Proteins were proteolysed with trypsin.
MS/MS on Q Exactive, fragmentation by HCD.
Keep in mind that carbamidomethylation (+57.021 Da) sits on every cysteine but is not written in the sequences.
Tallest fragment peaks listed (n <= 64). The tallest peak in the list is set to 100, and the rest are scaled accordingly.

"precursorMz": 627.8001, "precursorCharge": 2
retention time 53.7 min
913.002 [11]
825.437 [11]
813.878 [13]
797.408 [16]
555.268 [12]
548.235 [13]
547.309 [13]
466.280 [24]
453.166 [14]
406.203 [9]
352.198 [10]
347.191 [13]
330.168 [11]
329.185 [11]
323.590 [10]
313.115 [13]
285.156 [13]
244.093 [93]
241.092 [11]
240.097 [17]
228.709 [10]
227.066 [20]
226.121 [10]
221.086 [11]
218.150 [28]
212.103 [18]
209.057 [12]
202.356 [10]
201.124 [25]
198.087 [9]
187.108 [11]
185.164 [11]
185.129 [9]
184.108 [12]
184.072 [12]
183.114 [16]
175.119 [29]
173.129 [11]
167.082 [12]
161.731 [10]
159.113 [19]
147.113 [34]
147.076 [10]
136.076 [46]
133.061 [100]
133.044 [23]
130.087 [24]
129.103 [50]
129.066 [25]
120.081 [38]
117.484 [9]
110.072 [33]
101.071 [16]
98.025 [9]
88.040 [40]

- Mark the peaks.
  m/z 147.113: y1
m/z 218.150: y2
m/z 347.191: y3
m/z 547.309: y5
m/z 797.408: y7
m/z 244.093: b2
m/z 129.103: y1-H2O
m/z 130.087: y1-NH3
m/z 201.124: y2-NH3
m/z 329.185: y3-H2O
m/z 330.168: y3-NH3
m/z 227.066: b2-NH3
m/z 88.040: a1
m/z 101.071: immonium Q
m/z 136.076: immonium Y

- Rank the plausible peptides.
  DQVDSYSLEAK, secure

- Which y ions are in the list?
  y1, y2, y3, y5 and y7.

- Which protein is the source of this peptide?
  Echinoderm microtubule-associated protein-like 1 (EML1, O00423), residues 203 to 213.